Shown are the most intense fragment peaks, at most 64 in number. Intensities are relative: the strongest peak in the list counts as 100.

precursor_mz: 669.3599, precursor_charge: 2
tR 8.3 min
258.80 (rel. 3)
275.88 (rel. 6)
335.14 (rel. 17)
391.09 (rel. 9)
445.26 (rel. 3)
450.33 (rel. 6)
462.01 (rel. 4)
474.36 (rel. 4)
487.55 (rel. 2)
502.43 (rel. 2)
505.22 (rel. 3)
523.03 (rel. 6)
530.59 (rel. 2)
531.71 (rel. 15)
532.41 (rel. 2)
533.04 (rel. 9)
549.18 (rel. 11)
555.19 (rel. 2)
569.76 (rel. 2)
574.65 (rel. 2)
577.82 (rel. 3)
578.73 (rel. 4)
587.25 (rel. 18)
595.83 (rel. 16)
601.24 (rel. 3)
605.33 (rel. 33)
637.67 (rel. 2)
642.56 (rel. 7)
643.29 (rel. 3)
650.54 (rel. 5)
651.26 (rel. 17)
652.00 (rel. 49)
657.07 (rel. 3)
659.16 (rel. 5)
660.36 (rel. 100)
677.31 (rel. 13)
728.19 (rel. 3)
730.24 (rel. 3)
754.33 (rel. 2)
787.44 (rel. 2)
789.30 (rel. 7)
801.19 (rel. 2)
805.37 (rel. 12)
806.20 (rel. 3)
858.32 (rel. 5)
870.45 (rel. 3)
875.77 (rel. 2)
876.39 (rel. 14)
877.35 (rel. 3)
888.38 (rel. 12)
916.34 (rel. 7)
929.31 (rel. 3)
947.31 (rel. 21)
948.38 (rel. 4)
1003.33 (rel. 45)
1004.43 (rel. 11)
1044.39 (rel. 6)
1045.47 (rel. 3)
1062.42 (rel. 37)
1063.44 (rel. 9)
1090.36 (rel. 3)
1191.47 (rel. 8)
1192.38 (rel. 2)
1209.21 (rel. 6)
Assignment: FQDAAKKVDSTK
Est. probability: 99%
Formula: C58H96N16O20; Monoisotopic mass: 1336.6987 Da; Precursor error: +4.9 ppm; Share of listed intensity explained: 66%; Protein match: Large ribosomal subunit protein uL1 (rplA, A0A2T5IJB3); Taxon: Trichococcus patagoniensis; Residues the ladder does not order: none
Fragment ions:
mz,ion
275.88,b2
335.14,y3
391.09,b3
462.01,b4
505.22,a5
531.71,y10++
533.04,b5
549.18,y5
595.83,y11++
643.29,b6-H2O
659.16,y6-H2O
660.36,precursor-H2O++
677.31,y6
787.44,y7-H2O
789.30,b7
805.37,y7
806.20,y7 isotope
858.32,y8-H2O
870.45,b8-H2O
876.39,y8
877.35,y8 isotope
888.38,b8
947.31,y9
948.38,y9 isotope
1003.33,b9
1004.43,b9 isotope
1044.39,y10-H2O
1062.42,y10
1063.44,y10 isotope
1090.36,b10
1191.47,b11
1192.38,b11 isotope

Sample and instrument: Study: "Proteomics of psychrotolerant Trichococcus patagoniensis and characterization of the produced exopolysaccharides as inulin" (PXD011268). The sample was obtained from Trichococcus patagoniensis. Sample conditions: strain: DSM 18806T; material: cells; treatment: growth at 0 °C; extract: French press lysate, in-gel tryptic digest; fraction: gel slice d. The digesting enzyme was trypsin. Fragmentation by CID; spectra measured on LTQ Orbitrap. Fragment m/z values are accurate only to about 0.5.